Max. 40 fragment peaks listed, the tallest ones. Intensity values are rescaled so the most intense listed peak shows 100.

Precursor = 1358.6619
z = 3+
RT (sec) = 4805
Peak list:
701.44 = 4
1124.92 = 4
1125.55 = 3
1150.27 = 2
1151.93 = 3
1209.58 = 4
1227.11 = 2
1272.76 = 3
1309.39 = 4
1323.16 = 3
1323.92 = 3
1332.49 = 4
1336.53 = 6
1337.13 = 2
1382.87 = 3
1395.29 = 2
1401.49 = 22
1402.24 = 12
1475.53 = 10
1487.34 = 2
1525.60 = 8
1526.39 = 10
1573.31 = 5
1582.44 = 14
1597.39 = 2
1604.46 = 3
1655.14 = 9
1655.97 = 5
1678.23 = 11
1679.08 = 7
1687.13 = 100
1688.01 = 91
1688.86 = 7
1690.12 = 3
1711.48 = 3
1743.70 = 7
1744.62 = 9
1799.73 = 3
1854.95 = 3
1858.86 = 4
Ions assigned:
ion	m/z
y_16	1854.95
y_21^2	1209.58
y_25^2	1401.49
y_26^2 +M[Oxidation]	1475.53
y_27^2 +T	1525.60
y_28^2 +L	1582.44
y_30^2 +PI	1687.13
b_7	701.44
b_11	1125.55
b_12 +M[Oxidation]	1272.76
b_25^2	1323.92
y_28-H2O^2	1573.31
y_30-H2O^2	1678.23
b_22-H2O^2	1150.27
Ranked matches:
1. DGSVTQIPILTM[Oxidation]PGDDDTHPIPDLTGYITEGQ[Deamidated]IYIDR (high)
Modifications: oxidation on M12 and deamidation on Q32; Calculated monoisotopic mass: 4072.9463 Da; Bond coverage: 8 of 36; Stretches of unproven order: D1-I7, P8-I9, P13-D16, D17-I21, P22-T25, G26-R37

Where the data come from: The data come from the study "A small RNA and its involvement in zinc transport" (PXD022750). The origin of the sample is Haloferax volcanii. Experimental condition: strain: H66; genotype: wild type; material: cells; extract: cytosolic fraction; medium: Hv-Ca medium with uracil; time: exponential phase (OD650 0.6-0.74). Proteins were proteolysed with trypsin. These are CID spectra acquired on LTQ Orbitrap Velos. Fragments were measured at unit resolution, so match them within 0.5 m/z.